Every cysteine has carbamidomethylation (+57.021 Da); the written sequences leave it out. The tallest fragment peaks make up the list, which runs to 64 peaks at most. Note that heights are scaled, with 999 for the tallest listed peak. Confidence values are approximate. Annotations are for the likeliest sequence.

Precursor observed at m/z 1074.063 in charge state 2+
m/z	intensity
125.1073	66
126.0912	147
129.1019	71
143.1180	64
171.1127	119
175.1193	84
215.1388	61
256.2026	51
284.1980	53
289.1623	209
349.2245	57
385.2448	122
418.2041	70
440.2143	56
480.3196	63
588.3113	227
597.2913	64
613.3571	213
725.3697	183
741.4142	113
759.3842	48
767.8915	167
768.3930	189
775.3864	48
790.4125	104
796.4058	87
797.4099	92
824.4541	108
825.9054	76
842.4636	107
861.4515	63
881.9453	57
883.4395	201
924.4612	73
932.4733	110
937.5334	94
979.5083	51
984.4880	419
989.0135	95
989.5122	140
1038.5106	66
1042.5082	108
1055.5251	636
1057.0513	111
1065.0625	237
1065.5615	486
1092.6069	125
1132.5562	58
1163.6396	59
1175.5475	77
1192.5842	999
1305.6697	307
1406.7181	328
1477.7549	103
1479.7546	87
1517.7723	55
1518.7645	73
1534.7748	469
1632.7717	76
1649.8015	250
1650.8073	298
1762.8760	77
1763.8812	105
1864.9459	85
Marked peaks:
175.12	y_1
289.16	y_2
418.20	y_3
588.31	y_5
725.37	y_6
796.41	y_7
883.44	y_8
984.49	y_9
1055.53	y_10
1192.58	y_11
1305.67	y_12
1406.72	y_13
1477.75	y_14
1534.77	y_15
767.89	y_15^2+
1649.80	y_16
1762.88	y_17
881.95	y_17^2+
932.47	y_18^2+
989.01	y_19^2+
171.11	b_1
284.20	b_2
385.24	b_3
613.36	b_5
741.41	b_7
842.46	b_8
1092.61	b_10
1163.64	b_11
1175.55	y_11-NH3
759.38	y_15-NH3^2+
1632.77	y_16-NH3
480.32	b_4-H2O
824.45	b_8-H2O
937.53	b_9-H2O
143.12	a_1
256.20	a_2
1065.06	precursor-H2O^2+
1065.56	precursor-NH3^2+
215.14	int LT
768.39	y_15^2+ iso1
989.51	y_19^2+ iso1
1650.81	y_16 iso1
1763.88	y_17 iso1
Proposed sequence: (+42.01)-KLTLDGATIHATSAHGLENR - 90%
Modified residues: acetylation on the N-terminus | Chemical formula: C91H151N29O31 | Calculated mass: 2146.1131 Da | Share of listed intensity explained: 83%

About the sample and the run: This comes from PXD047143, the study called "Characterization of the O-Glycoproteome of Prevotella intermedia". Sampled organism(s): Prevotella intermedia ATCC 25611 = DSM 20706. Conditions of this sample: strain: ATCC 25611. The proteins underwent trypsin digestion. Recorded on Orbitrap Fusion Lumos.